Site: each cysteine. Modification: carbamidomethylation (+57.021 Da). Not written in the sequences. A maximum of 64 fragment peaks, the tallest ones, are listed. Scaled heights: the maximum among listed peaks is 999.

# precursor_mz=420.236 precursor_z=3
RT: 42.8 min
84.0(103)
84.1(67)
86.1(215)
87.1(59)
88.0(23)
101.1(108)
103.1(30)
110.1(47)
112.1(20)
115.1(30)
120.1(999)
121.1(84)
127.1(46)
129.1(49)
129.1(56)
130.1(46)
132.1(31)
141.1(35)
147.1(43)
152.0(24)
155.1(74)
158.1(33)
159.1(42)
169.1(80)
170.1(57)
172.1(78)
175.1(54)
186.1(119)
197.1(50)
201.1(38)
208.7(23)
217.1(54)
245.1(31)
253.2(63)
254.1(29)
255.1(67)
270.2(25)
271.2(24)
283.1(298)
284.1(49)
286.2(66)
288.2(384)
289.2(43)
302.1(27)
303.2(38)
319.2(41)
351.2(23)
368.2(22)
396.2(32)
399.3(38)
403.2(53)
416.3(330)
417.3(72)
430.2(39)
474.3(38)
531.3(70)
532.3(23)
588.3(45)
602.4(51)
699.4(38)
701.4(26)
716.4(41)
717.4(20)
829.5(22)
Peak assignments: -
Candidate sequences: unknown
Measured neutral mass: 1257.686 Da

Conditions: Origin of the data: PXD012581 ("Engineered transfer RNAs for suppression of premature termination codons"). Species listed for the study: Escherichia coli and Homo sapiens. The proteins underwent trypsin digestion. Acquisition was done on Orbitrap Fusion Lumos. Fragment tolerance: 0.5 m/z.